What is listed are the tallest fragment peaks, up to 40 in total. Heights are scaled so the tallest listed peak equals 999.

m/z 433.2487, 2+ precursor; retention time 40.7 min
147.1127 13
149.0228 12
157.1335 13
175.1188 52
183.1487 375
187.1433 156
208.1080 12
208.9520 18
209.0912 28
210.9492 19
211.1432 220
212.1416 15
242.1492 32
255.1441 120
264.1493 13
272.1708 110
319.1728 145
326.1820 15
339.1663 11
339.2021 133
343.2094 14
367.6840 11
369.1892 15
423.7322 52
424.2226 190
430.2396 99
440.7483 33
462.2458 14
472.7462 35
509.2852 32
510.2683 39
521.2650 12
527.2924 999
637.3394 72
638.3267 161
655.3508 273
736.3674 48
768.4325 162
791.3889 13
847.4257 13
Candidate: PLQPSAPR (99%)
PTMs: none
Molecular formula: C38H64N12O11
Theoretical neutral mass: 864.4818 Da
Precursor error: +1.3 ppm
Explained intensity: 81%
Cleavages seen: 7 of 7
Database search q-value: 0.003
Source protein: Major vault protein (Mvp, Q62667)
Position in protein: 445-452
Observed mass: 864.483 Da
Residues whose order the peaks leave open: none
Marked peaks: y5 527.2924, a2 183.1487, y6 655.3508, b2 211.1432, y7 768.4325, y6-NH3 638.3267, y6-H2O++ 319.1728, b3 339.2021, y2-NH3 255.1441, y2 272.1708, y4 430.2396, y6-H2O 637.3394, y1 175.1188, y5-NH3 510.2683, y5-H2O 509.2852, LQ internal 242.1492, y3-NH3 326.1820, y3 343.2094, y5++ 264.1493

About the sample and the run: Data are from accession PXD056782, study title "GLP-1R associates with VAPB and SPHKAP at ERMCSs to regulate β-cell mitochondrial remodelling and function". organism=Rattus norvegicus. Protease used: trypsin. Peptides were fragmented with HCD and the spectra were recorded on Q Exactive.